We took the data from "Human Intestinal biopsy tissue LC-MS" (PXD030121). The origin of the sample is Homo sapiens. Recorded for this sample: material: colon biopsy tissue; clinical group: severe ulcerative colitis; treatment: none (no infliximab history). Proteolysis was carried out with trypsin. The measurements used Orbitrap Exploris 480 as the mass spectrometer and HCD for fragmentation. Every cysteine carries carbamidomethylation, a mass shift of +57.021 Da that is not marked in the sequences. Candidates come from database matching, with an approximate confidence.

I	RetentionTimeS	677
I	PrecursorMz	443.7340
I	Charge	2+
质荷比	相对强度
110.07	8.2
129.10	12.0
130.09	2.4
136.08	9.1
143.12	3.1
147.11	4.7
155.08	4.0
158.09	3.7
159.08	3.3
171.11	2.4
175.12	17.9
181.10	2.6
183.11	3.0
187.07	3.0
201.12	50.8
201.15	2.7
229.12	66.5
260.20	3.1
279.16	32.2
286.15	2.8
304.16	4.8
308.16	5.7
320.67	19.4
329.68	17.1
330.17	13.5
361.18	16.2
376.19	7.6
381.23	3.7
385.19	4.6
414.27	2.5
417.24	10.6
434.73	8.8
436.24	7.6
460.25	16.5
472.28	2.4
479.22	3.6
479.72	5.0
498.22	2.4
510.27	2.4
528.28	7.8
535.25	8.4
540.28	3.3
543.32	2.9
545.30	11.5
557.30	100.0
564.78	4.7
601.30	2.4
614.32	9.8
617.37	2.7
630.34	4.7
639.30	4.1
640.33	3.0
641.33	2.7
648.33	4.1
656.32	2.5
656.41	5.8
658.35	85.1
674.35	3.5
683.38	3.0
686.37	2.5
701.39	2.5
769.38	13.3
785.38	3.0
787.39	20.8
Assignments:
ion	m/z
y5+	557.30
y6+	658.35
b2+	229.12
a2+	201.12
y5++	279.16
y7+	787.39
y6-H2O++	320.67
y1+	175.12
y6++	329.68
y4+	460.25
y3+	361.18
b3+	330.17
y7-H2O+	769.38
precursor-H2O++	434.73
y2+	304.16
y7-H2O++	385.19
y1-NH3+	158.09
int GE-CO	159.08
y5-NH3+	540.28
y6-H2O+	640.33
int GE	187.07
y6-NH3+	641.33
Proposed sequence: VETPVGER
How sure: high
Bonds covered: 7 of 7
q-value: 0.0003
Protein: Pleckstrin homology domain-containing family O member 2 (PLEKHO2, Q8TD55)
Location: 222-229
Residues whose order the peaks leave open: none